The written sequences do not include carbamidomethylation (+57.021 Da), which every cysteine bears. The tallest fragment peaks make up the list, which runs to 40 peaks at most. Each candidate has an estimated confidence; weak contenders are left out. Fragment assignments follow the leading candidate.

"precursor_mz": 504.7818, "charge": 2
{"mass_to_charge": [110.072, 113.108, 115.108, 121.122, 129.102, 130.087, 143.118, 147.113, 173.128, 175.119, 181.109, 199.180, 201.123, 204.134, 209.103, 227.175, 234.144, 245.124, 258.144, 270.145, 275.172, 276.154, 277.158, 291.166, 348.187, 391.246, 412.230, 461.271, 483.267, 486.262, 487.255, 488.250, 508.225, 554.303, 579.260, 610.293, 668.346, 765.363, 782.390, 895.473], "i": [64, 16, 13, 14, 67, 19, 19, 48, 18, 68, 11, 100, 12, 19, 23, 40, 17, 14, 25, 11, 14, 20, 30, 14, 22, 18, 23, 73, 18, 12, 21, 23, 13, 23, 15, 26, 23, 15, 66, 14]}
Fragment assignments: 199.180: a2; 129.102: y1-H2O; 782.390: y8; 110.072: H immonium; 147.113: y1; 227.175: b2; 258.144: y3-NH3; 209.103: internal AH; 412.230: y4; 554.303: y6; 668.346: y7; 130.087: y1-NH3; 204.134: y2; 483.267: y5; 765.363: y8-NH3; 895.473: y9; 275.172: y3; 181.109: internal AH-CO
Suggested sequence: LLNNAAHAGK [firm, 99%]
PTMs: none
Chemical formula: C43H73N15O13
Monoisotopic mass: 1007.5512 Da
Mass error: -2.2 ppm
Protein: 4-aminobutyrate aminotransferase, mitochondrial (ABAT, P80404)
Location: 404-413
Protein's organism: Homo sapiens
Neutral mass: 1007.549 Da
Residues whose order the peaks leave open: none

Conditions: The sample is from Homo sapiens. Sample details: material: liver tissue; method: LC-MS/MS, Q Exactive HF. Peptide fragmentation: HCD.